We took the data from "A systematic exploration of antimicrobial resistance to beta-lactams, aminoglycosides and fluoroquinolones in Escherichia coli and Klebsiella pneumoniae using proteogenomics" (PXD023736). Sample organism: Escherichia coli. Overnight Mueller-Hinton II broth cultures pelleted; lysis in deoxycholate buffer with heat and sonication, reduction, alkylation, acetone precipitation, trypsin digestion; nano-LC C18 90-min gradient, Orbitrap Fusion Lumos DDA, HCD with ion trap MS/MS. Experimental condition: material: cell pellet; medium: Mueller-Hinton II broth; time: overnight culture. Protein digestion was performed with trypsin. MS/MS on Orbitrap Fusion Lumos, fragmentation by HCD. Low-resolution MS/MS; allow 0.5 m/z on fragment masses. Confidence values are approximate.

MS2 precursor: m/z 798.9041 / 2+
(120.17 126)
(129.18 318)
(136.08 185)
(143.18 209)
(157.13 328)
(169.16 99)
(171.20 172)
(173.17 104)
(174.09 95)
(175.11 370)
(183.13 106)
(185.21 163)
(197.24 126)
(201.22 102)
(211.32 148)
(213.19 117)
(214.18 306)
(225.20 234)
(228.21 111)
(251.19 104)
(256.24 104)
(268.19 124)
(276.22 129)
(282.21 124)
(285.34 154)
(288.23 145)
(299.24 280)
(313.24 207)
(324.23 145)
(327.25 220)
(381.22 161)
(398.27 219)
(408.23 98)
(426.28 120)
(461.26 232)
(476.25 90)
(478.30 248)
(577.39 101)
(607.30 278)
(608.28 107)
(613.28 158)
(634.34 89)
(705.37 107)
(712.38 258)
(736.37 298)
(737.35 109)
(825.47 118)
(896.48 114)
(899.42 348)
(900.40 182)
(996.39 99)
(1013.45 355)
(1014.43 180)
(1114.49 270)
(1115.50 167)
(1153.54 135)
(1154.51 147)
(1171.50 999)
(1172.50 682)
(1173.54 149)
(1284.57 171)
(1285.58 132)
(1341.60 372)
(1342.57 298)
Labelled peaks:
* 175.11 = y1 +R
* 288.23 = y2 +L
* 478.30 = y3 +W[Trp->Kynurenin]
* 607.30 = y4 +E
* 736.37 = y5 +E
* 899.42 = y6 +Y
* 1013.45 = y7 +N
* 1114.49 = y8 +T
* 1171.50 = y9 +G
* 1284.57 = y10 +L
* 1341.60 = y11 +G
* 157.13 = b2 +VG
* 256.24 = b3 +V
* 313.24 = b4 +G
* 426.28 = b5 +L
* 461.26 = y3-NH3
* 996.39 = y7-NH3
* 1153.54 = y9-H2O
* 1154.51 = y9-NH3
* 408.23 = b5-H2O
* 129.18 = a2
* 228.21 = a3
* 398.27 = a5
* 136.08 = imm(Y)
* 608.28 = y4 13C
* 737.35 = y5 13C
* 900.40 = y6 13C
* 1014.43 = y7 13C
* 1115.50 = y8 13C
* 1172.50 = y9 13C
* 1285.58 = y10 13C
* 1342.57 = y11 13C
Proposed peptide: VGVGLGTNYEEW[Trp->Kynurenin]LR (0.90)
Modified residues: oxidation to kynurenine on W12
Elemental formula: C71H109N19O23
Calculated mass: 1595.7944 Da
Bonds covered: 12 of 13
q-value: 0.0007
Source protein: L-cystine-binding protein TcyJ (tcyJ, P0AEM9)
Position in protein: 152-165